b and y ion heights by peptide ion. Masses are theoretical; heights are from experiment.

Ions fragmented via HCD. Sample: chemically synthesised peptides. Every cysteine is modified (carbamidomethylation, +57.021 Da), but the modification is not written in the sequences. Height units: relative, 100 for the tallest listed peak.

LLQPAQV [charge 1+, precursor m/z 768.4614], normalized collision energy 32
227.175 12 b2
246.145 30 y2
317.182 12 y3
355.234 14 b3
414.235 100 y4
452.287 2 b4
523.324 6 b5
542.293 5 y5
651.382 2 b6

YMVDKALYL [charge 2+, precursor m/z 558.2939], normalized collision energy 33
132.102 51 y1
295.111 86 b2
295.165 59 y2
394.180 8 b3
408.249 2 y3
479.286 2 y4
509.206 7 b4
607.381 18 y5
637.301 12 b5
708.339 41 b6
722.408 41 y6
821.477 100 y7
952.517 18 y8
984.486 9 b8

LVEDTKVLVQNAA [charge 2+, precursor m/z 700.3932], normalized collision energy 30
161.092 17 y2
213.160 100 b2
275.135 20 y3
342.202 7 b3
403.194 18 y4
449.766 2 b8(2+)
457.229 9 b4
499.300 2 b9(2+)
502.262 7 y5
558.277 10 b5
563.329 10 b10(2+)
615.346 2 y6
620.351 13 b11(2+)
655.869 15 b12(2+)
686.372 20 b6
714.414 2 y7
785.440 46 b7
842.509 5 y8
898.524 34 b8
943.557 8 y9
997.593 29 b9
1058.584 8 y10
1125.651 16 b10
1187.627 28 y11
1239.694 3 b11
1286.695 1 y12

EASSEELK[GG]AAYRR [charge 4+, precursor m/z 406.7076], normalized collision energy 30
175.119 12 y1
201.087 4 b2
247.645 1 y3(2+)
283.164 6 y4(2+)
293.503 2 y6(3+)
318.682 45 y5(2+)
331.198 8 y7(3+)
374.212 1 y8(3+)
417.226 1 y9(3+)
439.751 53 y6(2+)
446.237 5 y10(3+)
494.283 1 y3
496.293 65 y7(2+)
560.815 100 y8(2+)
565.320 2 y4
625.336 74 y9(2+)
636.358 2 y5
668.852 36 y10(2+)
712.368 6 y11(2+)

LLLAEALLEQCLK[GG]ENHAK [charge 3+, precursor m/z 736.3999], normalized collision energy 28
147.113 3 y1
218.150 3 y2
227.175 66 b2
340.259 14 b3
355.209 3 y3
411.297 4 b4
469.252 6 y4
540.339 2 b5
557.277 3 y8(2+)
598.294 9 y5
611.376 8 b6
621.306 4 y9(2+)
685.828 10 y10(2+)
724.460 2 b7
742.370 25 y11(2+)
798.912 20 y12(2+)
834.430 31 y13(2+)
840.432 9 y6
898.952 43 y14(2+)
934.470 76 y15(2+)
953.516 5 y7
991.012 100 y16(2+)
1047.554 12 y17(2+)
1113.547 9 y8
1241.606 7 y9
1370.648 11 y10
1483.732 5 y11

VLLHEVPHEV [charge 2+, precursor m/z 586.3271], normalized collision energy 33
213.160 68 b2
384.188 34 y3
423.709 53 y7(2+)
480.251 42 y8(2+)
481.241 100 y4
527.788 14 b9(2+)
536.793 22 y9(2+)
592.345 34 b5
691.414 41 b6
709.352 23 y6
788.466 28 b7
846.410 40 y7
959.495 16 y8

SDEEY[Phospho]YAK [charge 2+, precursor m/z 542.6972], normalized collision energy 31
147.113 41 y1
203.066 100 b2
218.150 38 y2
332.109 18 b3
381.213 40 y3
441.668 4 y6(2+)
461.151 5 b4
499.181 6 y7(2+)
624.243 96 y4
704.181 5 b5
753.286 83 y5
882.328 47 y6
997.355 26 y7

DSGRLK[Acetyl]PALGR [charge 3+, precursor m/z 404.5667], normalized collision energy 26
175.119 4 y1
203.066 5 b2
232.140 5 y2
257.161 21 y5(2+)
345.224 17 y3
350.193 12 b6(2+)
398.719 2 b7(2+)
416.189 5 b4
416.262 16 y4
434.238 1 b8(2+)
476.806 1 y8(2+)
505.317 50 y9(2+)
513.314 100 y5
529.273 7 b5
548.833 15 y10(2+)
683.420 1 y6
699.378 15 b6

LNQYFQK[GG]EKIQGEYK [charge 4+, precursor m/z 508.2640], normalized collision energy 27
147.113 17 y1
228.134 38 b2
310.176 59 y2
312.653 2 y5(2+)
356.193 28 b3
369.195 4 y6(2+)
412.891 8 y9(3+)
433.243 17 y7(2+)
455.577 9 y10(3+)
496.240 33 y4
497.764 33 y8(2+)
504.600 34 y11(3+)
519.256 26 b4
531.279 4 b12(3+)
558.954 25 y12(3+)
601.641 25 y13(3+)
618.833 100 y9(2+)
624.299 30 y5
628.648 54 b14(3+)
639.655 49 y14(3+)
647.333 6 b9(2+)
666.325 11 b5
682.862 40 y10(2+)
737.383 23 y6
756.396 78 y11(2+)
837.928 84 y12(2+)
860.936 4 b13(2+)
865.478 7 y7
901.957 3 y13(2+)
994.520 4 y8

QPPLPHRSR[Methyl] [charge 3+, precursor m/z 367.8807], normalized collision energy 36
189.135 20 y1
216.638 1 y3(2+)
276.167 8 y2
285.167 11 y4(2+)
333.693 100 y5(2+)
390.235 24 y6(2+)
432.268 2 y3
438.762 70 y7(2+)
487.288 2 y8(2+)
569.327 5 y4
666.379 21 y5

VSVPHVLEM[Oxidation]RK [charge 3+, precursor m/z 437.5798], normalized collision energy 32
147.113 2 y1
187.108 15 b2
303.214 1 y2
396.226 2 y6(2+)
450.249 7 y3
464.755 30 y7(2+)
513.282 100 y8(2+)
520.288 2 b5
562.816 6 y9(2+)
579.292 6 y4
606.332 14 y10(2+)
692.376 21 y5
791.444 22 y6
928.503 6 y7
1025.556 5 y8

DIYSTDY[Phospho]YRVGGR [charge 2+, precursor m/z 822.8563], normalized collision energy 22
175.119 4 y1
229.118 16 b2
232.140 4 y2
289.162 12 y3
388.230 7 y4
392.182 10 b3
475.716 15 y7(2+)
479.214 7 b4
544.331 7 y5
627.269 39 y10(2+)
695.288 13 b6
707.395 12 y6
708.801 100 y11(2+)
765.343 83 y12(2+)
938.318 7 b7
950.424 34 y7
1065.451 16 y8
1166.499 10 y9
1257.482 6 b9

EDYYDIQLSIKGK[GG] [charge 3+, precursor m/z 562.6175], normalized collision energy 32
245.077 31 b2
261.156 17 y1
318.177 32 y2
408.140 10 b3
444.269 4 y7(2+)
446.272 55 y3
559.356 28 y4
571.203 5 b4
646.388 100 y5
686.230 26 b5
759.472 83 y6
799.314 7 b6
887.531 17 y7
1115.642 7 y9

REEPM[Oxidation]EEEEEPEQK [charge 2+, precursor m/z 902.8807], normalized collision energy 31
147.113 13 y1
275.171 32 y2
286.151 2 b2
404.214 6 y3
415.194 28 b3
501.267 100 y4
588.230 2 b9(2+)
630.309 15 y5
659.282 8 b5
759.352 9 y6
788.324 9 b6
888.395 6 y7
917.367 11 b7
1017.437 6 y8
1046.410 13 b8
1175.452 21 b9
1304.495 77 b10
1390.568 4 y11
1530.590 13 b12